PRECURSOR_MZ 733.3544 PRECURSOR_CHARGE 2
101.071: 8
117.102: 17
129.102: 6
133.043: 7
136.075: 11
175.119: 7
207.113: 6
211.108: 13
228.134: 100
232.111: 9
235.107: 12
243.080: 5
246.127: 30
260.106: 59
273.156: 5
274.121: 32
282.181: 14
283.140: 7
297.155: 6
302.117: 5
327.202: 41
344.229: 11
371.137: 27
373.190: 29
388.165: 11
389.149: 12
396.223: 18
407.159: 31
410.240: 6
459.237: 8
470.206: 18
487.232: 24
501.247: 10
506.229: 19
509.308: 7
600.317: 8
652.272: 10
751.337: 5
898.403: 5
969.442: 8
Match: PGQTLAFVGSSGC[Carbamidomethyl]GK (0.80)
Observed mass: 1464.694 Da
Ions assigned:
652.27	y7
969.44	y10
101.07	immonium Q
283.14	b3
133.04	immonium C(cam)
129.10	y1-H2O
898.40	y9
751.34	y8

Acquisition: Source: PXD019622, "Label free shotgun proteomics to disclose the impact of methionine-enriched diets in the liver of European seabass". The sample comes from Dicentrarchus labrax. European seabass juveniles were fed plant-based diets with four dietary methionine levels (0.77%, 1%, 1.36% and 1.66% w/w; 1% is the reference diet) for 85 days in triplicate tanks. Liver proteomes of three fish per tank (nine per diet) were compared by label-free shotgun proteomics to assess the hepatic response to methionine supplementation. The sample was digested using trypsin. Instrument of acquisition: Q Exactive.